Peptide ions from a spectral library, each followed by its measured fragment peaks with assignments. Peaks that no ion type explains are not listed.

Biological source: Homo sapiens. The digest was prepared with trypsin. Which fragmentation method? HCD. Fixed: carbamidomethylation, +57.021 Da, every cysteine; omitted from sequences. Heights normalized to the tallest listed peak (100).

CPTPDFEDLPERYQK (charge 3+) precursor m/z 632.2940
101.071/20 <Imm-Q>
102.055/22 <Imm-E>
120.081/62 <Imm-F>
129.102/100 <y1-H2O>
130.086/15 <y1-NH3>
133.043/24 <a1>
136.075/41 <Imm-Y>
147.112/26 <y1>
171.113/16 <int(PT-CO)>
199.107/9 <int(PT)>
213.086/14 <int(PD)>
258.087/12 <b2>
258.144/8 <y2-NH3>
277.117/7 <int(FE)>
359.137/25 <b3>
410.718/25 <y6^2+>
467.262/19 <y7^2+>
662.829/9 <y10^2+>
718.283/8 <b6>
723.371/8 <y5>
768.869/32 <y12^2+>
803.406/10 <y6-NH3>
819.395/12 <y13^2+>
820.429/72 <y6>
933.516/13 <y7>
944.333/8 <b8-H2O>
962.347/22 <b8>
1048.530/8 <y8>
Confidence: confident